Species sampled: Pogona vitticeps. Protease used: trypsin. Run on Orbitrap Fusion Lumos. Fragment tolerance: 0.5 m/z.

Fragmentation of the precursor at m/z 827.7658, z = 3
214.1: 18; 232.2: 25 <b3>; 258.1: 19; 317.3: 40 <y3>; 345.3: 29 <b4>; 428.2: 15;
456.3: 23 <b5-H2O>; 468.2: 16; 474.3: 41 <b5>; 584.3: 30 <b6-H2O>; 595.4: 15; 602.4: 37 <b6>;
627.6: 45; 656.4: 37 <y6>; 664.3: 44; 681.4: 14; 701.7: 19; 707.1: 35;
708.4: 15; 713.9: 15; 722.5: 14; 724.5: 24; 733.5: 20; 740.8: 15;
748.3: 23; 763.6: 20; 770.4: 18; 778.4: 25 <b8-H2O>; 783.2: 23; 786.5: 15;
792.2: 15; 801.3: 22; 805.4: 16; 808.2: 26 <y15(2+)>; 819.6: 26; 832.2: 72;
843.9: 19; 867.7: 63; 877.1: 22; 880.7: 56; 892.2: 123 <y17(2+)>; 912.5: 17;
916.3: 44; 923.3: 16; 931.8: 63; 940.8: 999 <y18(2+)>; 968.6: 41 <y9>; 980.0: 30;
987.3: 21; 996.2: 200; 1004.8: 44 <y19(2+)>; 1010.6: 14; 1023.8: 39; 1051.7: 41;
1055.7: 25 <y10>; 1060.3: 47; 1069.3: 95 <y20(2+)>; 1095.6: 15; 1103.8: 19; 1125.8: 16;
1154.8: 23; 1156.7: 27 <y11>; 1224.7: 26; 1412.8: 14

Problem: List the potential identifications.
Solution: SSGLEQPPASDQKTSPSKPELVAK (prob. 0.99)